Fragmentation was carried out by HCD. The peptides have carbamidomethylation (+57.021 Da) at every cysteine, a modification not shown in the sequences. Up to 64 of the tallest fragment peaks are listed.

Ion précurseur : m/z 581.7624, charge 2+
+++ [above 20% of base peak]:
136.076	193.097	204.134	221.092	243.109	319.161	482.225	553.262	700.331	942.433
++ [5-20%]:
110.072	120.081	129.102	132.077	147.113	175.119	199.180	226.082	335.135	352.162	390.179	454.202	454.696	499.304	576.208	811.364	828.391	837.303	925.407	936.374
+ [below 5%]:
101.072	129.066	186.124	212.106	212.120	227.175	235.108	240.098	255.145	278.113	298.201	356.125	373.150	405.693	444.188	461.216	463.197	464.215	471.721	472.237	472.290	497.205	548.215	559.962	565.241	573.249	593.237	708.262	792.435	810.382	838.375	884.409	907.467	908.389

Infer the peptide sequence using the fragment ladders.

The precursor sits at m/z 581.7624 with charge 2+, so the neutral mass is 1161.510 Da.

y series (read from the C-terminus; start 19.018, water plus a proton):
y1 147.113: +128.095 = K
y2 204.134: +57.021 = G
y3 319.161: +115.027 = D
y4 482.225: +163.064 = Y
y5 553.262: +71.037 = A
y6 700.331: +147.069 = F
y7 828.391: +128.060 = Q
y8 942.433: +114.042 = N
Spacing between the final y ion and MH+: 220.08 = a gap that fits G + Y (order open)

b series, read from the N-terminus, beginning at a proton (1.007):
b2 221.092: +220.085 = a gap that fits G + Y (order open)
b3 335.135: +114.043 = N
b4 463.197: +128.062 = Q

Together the steps give [220.085 Da]NQFAYDGK, with each open stretch written as its mass.

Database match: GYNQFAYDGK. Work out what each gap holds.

220.085 Da is GY, whose residues add up to 220.085.
The peptide's calculated mass is 1161.509 Da.

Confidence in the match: 99%
Ions assigned:
y1: 147.113
y2: 204.134
y3: 319.161
y4: 482.225
y5: 553.262
y6: 700.331
y7: 828.391
y8: 942.433
y8++: 471.721
b2: 221.092
b3: 335.135
b4: 463.197
y1-H2O: 129.102
y2-H2O: 186.124
y4-H2O: 464.215
y7-H2O: 810.382
y7-NH3: 811.364
y7-H2O++: 405.693
y8-NH3: 925.407
b5-NH3: 593.237
a2: 193.097
parent-NH3++: 573.249
internal-AY: 235.108
internal-NQ: 243.109
internal-YN: 278.113
internal-NQF: 390.179
internal-NQFA: 461.216
internal-FAYD: 497.205
imm Q: 101.072
imm F: 120.081
imm Y: 136.076